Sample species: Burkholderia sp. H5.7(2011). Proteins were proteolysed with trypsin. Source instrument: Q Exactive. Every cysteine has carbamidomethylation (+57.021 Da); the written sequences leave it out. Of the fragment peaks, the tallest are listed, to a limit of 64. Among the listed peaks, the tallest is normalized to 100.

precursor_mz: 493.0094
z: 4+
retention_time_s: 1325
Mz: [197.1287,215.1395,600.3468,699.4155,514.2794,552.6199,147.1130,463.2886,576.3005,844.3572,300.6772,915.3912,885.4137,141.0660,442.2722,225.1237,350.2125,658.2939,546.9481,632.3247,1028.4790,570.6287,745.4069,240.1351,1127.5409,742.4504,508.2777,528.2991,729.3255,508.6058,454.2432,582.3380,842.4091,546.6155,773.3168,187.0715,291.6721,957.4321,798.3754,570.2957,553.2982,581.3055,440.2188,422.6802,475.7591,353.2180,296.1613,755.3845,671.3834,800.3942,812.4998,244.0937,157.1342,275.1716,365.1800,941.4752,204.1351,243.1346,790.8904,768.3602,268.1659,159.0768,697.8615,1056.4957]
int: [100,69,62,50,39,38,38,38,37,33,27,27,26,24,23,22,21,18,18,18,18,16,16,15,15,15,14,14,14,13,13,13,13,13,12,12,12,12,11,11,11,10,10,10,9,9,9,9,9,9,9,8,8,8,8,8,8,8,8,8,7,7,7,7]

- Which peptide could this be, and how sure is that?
  ELADSRNQGDALVHSTKK
Assignment confidence: near certain
Could also be: none

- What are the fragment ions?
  [(147.11, "y1"), (463.29, "y4"), (600.35, "y5"), (300.68, "y5²⁺"), (699.42, "y6"), (350.21, "y6²⁺"), (812.50, "y7"), (442.27, "y8²⁺"), (528.30, "y10²⁺"), (514.28, "y14³⁺"), (552.62, "y15³⁺"), (576.30, "y16³⁺"), (243.13, "b2"), (582.34, "y5-H2O"), (291.67, "y5-H2O²⁺"), (225.12, "b2-H2O"), (296.16, "b3-H2O"), (768.36, "b7-H2O"), (215.14, "a2"), (159.08, "int AD-CO"), (187.07, "int AD"), (244.09, "int GDA"), (454.24, "int HSTK")]

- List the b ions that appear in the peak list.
  b2.